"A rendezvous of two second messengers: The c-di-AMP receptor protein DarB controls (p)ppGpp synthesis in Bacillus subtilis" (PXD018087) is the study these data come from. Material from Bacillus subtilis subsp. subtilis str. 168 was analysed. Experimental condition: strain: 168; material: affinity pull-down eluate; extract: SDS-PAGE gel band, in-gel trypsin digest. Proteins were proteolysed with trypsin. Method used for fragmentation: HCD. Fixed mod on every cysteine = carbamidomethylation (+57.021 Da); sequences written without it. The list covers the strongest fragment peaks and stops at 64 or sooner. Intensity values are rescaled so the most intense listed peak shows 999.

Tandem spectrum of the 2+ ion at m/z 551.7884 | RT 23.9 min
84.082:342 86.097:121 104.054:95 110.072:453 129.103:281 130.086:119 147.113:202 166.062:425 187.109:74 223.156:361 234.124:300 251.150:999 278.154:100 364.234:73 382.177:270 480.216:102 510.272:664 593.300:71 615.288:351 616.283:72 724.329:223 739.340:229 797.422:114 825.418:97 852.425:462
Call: LHINDPIMK plus a sodium ion in place of a proton (+21.982 Da), site not determined (0.90)
Protein match: Cyclic di-AMP receptor B (darB, O31698) | Location: 97-105 | Measured neutral mass: 1101.562 Da
Labelled peaks:
| m/z | ion |
|---|---|
| 251.150 | b2 |
| 852.425 | y7 |
| 110.072 | imm H |
| 223.156 | a2 |
| 615.288 | b5 |
| 84.082 | imm K-17 |
| 129.103 | y1-18 |
| 739.340 | y6 |
| 147.113 | y1 |
| 86.097 | imm L/I |
| 130.086 | y1-17 |
| 278.154 | y2 |
| 825.418 | b7 |
| 104.054 | imm M |
| 364.234 | b3 |